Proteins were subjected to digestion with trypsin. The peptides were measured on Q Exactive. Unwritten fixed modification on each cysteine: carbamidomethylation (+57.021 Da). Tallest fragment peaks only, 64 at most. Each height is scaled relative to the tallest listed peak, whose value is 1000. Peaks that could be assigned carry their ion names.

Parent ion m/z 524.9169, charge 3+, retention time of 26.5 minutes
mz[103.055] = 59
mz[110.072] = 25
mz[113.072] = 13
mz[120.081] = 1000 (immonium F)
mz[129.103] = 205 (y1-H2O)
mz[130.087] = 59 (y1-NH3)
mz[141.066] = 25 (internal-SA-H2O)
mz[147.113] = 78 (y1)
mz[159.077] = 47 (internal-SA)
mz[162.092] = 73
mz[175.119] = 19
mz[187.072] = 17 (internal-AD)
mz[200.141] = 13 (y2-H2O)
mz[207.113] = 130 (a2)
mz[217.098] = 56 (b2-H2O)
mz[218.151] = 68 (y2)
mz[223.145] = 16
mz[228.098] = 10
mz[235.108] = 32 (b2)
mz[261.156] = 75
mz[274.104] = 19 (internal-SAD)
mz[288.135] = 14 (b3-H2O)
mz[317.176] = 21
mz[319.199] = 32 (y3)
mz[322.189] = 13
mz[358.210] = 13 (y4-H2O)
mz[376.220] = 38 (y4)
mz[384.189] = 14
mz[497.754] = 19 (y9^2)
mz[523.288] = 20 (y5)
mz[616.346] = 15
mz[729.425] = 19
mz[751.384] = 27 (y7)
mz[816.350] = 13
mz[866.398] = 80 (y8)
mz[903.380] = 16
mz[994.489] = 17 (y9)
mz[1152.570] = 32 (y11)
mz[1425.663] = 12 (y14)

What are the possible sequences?
FSADGTKDNNFGTAK
Probability: 99%

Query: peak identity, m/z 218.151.
Assignment for m/z 218.151: y2, i.e. the last 2 residues (AK), charge 1+.

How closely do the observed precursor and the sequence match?
Using the theoretical m/z of 524.9145, one obtains an error of +4.6 ppm.

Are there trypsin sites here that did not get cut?
Yes, 1; the enzyme did not cut after K7.

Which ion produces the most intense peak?
m/z 120.081: immonium F, the immonium ion of phenylalanine.